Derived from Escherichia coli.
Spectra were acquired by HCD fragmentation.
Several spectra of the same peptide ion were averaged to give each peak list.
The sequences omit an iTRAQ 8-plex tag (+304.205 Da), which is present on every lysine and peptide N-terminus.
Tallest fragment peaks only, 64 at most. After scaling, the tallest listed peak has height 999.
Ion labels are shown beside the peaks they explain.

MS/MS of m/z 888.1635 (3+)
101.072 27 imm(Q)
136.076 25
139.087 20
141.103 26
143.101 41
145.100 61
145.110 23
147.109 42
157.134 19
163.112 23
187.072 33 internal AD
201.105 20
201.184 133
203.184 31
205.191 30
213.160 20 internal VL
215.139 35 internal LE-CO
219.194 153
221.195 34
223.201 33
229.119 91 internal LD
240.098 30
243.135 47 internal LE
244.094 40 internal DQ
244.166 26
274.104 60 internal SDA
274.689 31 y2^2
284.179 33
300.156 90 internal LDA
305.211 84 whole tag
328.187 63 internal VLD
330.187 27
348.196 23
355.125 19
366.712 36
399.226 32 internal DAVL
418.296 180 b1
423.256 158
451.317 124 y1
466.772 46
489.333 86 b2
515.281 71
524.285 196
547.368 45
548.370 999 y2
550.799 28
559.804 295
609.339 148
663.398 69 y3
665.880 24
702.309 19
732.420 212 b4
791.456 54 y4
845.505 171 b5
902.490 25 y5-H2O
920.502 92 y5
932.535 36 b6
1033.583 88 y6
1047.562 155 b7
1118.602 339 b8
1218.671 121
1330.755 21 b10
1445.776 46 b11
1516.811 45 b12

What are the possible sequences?
IADQISDAVLDAILEQDPK
P(correct): 0.99
Also possible: n/a

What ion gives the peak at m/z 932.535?
The ion at m/z 932.535 is b6, corresponding to the first 6 residues (IADQIS), charge 1+.

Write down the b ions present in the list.
b1, b2, b4, b5, b6, b7, b8, b10, b11 and b12.